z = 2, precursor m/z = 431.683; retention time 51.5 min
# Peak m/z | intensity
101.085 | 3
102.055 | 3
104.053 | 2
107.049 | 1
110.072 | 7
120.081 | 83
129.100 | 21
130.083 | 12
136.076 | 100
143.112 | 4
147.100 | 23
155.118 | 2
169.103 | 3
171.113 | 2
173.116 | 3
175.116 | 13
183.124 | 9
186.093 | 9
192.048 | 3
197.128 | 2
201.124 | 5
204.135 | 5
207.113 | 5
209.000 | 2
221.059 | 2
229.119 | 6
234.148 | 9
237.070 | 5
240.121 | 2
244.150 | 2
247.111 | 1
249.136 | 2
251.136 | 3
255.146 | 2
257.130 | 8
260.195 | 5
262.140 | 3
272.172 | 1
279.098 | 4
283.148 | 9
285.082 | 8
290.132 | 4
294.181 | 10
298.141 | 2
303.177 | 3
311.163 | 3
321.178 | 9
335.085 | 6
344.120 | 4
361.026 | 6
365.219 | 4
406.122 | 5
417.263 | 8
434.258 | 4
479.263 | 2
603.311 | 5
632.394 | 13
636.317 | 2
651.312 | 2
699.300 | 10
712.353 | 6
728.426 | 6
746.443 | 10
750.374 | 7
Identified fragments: 136.076 -> imm(Y); 120.081 -> imm(F); 699.300 -> y6; 294.181 -> y2; 335.085 -> internal C[Methylthio]AN; 406.122 -> internal C[Methylthio]ANA; 365.219 -> y3; 479.263 -> y4
Likeliest peptide: YC[Methylthio]ANAFK
Conf.: 0.95
Elemental formula: C38H55N9O10S2; Share of listed intensity explained: 42%; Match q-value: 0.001

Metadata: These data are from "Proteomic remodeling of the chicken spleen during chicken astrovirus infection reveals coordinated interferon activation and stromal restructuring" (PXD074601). Sampled organism(s): Gallus gallus. Sample details: strain: specific-pathogen-free White Leghorn; material: spleen; time: 4 days post-infection. Digest: trypsin. Analysis was carried out on Q Exactive.